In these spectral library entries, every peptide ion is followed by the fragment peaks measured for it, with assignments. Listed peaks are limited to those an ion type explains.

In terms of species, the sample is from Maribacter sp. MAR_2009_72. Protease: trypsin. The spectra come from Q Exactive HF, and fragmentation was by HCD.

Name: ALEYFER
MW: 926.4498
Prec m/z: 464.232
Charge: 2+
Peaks
84.045,6 immonium E-18
86.097,100 immonium L/I
102.055,6 immonium E
120.081,12 immonium F
136.076,6 immonium Y
157.133,68 a2
175.119,14 y1
185.129,24 b2
215.139,5 int LE-28
225.123,3 int LE-18
243.133,4 int LE
287.133,2 y2-17
304.161,5 y2
314.171,3 b3
451.228,11 y3
614.292,25 y4
725.321,5 y5-18
743.335,19 y5
//
Reliability: 99%